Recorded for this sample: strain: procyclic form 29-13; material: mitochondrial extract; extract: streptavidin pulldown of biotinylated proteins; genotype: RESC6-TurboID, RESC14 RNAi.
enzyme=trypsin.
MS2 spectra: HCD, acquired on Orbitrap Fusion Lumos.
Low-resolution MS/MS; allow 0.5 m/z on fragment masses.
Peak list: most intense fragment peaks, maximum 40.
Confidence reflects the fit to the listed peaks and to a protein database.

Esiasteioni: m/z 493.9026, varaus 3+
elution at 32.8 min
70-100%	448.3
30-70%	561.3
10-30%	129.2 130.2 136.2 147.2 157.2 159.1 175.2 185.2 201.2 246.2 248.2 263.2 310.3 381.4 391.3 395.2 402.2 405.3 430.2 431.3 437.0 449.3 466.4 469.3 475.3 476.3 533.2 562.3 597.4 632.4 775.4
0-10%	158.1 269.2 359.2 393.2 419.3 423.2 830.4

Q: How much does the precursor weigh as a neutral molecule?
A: Using (m/z − 1.00728) × 3, the mass is 1478.686 Da.

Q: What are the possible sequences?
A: YTHMVESALGSER (secure)

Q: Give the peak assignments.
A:
175.2 → y1
391.3 → y3
448.3 → y4
561.3 → y5
402.2 → b3
533.2 → b4
381.4 → b6^2
430.2 → y4-H2O
431.3 → y4-NH3
632.4 → b5 or y6
830.4 → b7-H2O or y8-H2O
136.2 → imm(Y)
449.3 → y4 isotope
562.3 → y5 isotope